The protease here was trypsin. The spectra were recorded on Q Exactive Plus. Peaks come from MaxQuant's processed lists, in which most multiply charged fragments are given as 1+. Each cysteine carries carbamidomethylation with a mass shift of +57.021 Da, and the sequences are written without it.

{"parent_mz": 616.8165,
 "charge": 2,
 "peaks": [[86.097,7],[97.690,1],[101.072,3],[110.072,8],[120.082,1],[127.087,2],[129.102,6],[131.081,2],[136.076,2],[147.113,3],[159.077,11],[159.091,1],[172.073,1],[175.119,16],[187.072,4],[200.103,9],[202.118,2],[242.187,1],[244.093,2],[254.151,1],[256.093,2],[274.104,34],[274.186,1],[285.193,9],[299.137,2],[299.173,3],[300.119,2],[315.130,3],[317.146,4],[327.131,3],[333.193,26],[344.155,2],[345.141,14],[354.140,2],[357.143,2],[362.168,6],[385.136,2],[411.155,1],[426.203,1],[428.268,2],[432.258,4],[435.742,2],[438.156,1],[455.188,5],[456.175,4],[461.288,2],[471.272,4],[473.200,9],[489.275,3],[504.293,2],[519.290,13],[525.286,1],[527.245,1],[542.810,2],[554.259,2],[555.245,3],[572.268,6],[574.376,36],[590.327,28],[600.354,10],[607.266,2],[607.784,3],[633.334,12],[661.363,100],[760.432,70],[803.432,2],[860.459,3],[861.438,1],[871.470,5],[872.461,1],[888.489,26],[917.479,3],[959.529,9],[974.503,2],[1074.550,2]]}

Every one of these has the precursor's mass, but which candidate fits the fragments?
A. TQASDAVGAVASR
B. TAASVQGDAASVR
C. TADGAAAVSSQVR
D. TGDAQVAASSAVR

Answer: D (TGDAQVAASSAVR).

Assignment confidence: 99%
Matched peaks:
y1: 175.119
y2: 274.186
y4: 432.258
y5: 519.290
y6: 590.327
y7: 661.363
y8: 760.432
y9: 888.489
y10: 959.529
y11: 1074.550
b2: 159.077
b3: 274.104
b4: 345.141
b5: 473.200
b6: 572.268
y9-NH3: 871.470
y9-H2O 2+: 435.742
b3-H2O: 256.093
b4-H2O: 327.131
b5-H2O: 455.188
b5-NH3: 456.175
b6-H2O: 554.259
b6-NH3: 555.245
a2: 131.081
a4: 317.146
internal-DA: 187.072
internal-AQ: 200.103
internal-GDA: 244.093
internal-AQV: 299.173
internal-DAQ: 315.130
imm(Q): 101.072